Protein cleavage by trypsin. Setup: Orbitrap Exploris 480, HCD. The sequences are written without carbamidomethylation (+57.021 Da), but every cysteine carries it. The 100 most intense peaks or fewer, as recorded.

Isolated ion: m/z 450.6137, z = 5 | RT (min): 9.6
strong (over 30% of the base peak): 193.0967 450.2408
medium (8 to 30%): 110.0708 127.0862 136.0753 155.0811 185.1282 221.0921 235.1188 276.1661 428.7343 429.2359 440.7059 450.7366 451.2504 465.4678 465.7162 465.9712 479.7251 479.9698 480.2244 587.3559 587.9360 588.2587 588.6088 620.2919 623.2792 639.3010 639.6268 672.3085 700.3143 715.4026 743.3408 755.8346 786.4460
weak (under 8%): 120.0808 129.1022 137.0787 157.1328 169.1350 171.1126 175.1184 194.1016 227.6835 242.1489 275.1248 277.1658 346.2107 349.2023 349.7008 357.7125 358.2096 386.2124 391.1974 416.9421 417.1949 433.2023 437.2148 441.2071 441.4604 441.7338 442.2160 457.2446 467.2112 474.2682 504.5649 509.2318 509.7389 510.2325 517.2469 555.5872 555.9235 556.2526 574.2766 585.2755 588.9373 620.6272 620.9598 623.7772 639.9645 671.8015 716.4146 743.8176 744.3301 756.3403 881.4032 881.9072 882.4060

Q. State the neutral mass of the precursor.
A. That works out to 2248.032 Da: (m/z − 1.00728) × 5.

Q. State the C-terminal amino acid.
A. Residue: arginine (R).

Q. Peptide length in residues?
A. It contains 21 residues.

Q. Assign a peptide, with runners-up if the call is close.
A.
- GYLGPPHQGPPMHHASGHDTR (prob. 99%)

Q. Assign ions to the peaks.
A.
193.10	a2
136.08	Imm-Y
276.17	y2
127.09	internal GP-CO
110.07	Imm-H
587.94	y16^3
700.31	y13^2
221.09	b2
672.31	y6
623.28	y11^2
235.12	internal PH
639.30	y18^3
743.34	y7
755.83	y14-NH3^2
155.08	internal GP
620.29	b18^3
440.71	y8^2
555.59	b16^3
194.10	a2 isotope
882.41	y16^2 2nd isotope
620.96	b18^3 2nd isotope
509.23	y9^2
756.34	y14-NH3^2 isotope
620.63	b18^3 isotope
623.78	y11^2 isotope
881.40	y16^2
517.25	internal PPHQG
441.21	y8^2 isotope
555.92	b16^3 isotope
171.11	internal LG
175.12	y1
417.19	b8-NH3^2
585.28	y5
881.91	y16^2 isotope
467.21	y13^3
556.25	b16^3 2nd isotope
275.12	internal HH
391.20	b4
671.80	y12^2
137.08	Imm-Y isotope

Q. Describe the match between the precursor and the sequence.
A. m/z calculated: 450.6142. Resulting error: -1.0 ppm.

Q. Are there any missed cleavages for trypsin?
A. No site was missed.

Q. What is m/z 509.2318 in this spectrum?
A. m/z 509.2318, ion y9^2, the last 9 residues (HHASGHDTR), charge 2+.

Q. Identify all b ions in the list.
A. b2, b4, b16 and b18.